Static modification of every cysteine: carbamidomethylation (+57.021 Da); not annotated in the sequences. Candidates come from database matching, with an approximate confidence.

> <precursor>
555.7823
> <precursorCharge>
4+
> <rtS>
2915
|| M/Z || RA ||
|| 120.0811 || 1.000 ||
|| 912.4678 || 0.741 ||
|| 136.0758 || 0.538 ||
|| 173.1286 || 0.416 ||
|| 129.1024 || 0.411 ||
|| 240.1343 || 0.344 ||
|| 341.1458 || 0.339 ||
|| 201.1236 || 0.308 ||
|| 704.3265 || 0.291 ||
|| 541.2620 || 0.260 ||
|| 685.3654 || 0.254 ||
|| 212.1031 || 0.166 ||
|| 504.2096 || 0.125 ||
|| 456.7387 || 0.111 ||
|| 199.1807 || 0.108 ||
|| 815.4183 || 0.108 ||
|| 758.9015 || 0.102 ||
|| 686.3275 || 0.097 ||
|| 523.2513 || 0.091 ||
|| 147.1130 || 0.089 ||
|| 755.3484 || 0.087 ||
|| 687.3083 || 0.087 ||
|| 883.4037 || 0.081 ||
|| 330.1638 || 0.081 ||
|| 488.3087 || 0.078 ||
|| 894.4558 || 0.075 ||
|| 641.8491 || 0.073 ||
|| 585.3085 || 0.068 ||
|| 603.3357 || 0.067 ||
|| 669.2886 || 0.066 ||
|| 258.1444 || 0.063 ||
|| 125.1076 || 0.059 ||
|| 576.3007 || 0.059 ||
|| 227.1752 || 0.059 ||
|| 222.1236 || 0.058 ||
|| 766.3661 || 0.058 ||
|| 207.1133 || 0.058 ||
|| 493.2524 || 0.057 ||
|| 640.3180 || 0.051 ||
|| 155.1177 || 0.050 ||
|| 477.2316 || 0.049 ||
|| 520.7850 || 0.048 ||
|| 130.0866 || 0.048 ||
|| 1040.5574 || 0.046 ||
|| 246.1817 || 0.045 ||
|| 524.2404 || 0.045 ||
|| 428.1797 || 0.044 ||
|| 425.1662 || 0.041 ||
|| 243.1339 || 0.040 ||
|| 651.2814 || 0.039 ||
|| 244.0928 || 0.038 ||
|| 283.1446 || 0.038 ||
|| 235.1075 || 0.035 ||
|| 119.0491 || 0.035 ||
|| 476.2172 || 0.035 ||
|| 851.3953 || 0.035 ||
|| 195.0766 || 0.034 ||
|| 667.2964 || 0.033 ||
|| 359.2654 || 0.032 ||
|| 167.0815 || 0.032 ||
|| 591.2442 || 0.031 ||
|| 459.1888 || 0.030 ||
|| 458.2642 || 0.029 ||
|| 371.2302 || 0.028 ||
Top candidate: LSPNEYFSLEKPPDDELVK (99%)
Molecular formula: C101H154N22O34
From protein: Protocadherin alpha-4 (PCDHA4, Q9UN74)
Species: Homo sapiens
Peak assignments: 120.0811 is imm F | 129.1024 is y1-H2O | 130.0866 is y1-NH3 | 136.0758 is imm Y | 147.1130 is y1 | 173.1286 is a2 | 201.1236 is b2 | 207.1133 is int. FS-CO | 212.1031 is int. PN | 235.1075 is int. FS | 240.1343 is int. EK-H2O | 243.1339 is int. LE | 244.0928 is int. NE | 246.1817 is y2 | 258.1444 is int. EK | 330.1638 is int. SLE | 341.1458 is int. PNE | 359.2654 is y3 | 371.2302 is int. LEK | 425.1662 is int. PPDD | 428.1797 is int. SPNE | 456.7387 is y8++ | 458.2642 is int. SLEK | 477.2316 is int. FSLE | 488.3087 is y4 | 504.2096 is int. PNEY | 520.7850 is y9++ | 523.2513 is b5-H2O | 524.2404 is b5-NH3 | 541.2620 is b5 | 576.3007 is y10-H2O++ | 585.3085 is y10++ | 603.3357 is y5 | 641.8491 is y11++ | 651.2814 is int. PNEYF | 667.2964 is int. PPDDEL | 685.3654 is y12++ | 704.3265 is b6 | 758.9015 is y13++ | 815.4183 is y7 | 851.3953 is b7 | 894.4558 is y8-H2O | 912.4678 is y8 | 1040.5574 is y9

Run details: Sample species: Homo sapiens. The protein sample was treated with trypsin for digestion. The experiment used HCD for fragmentation.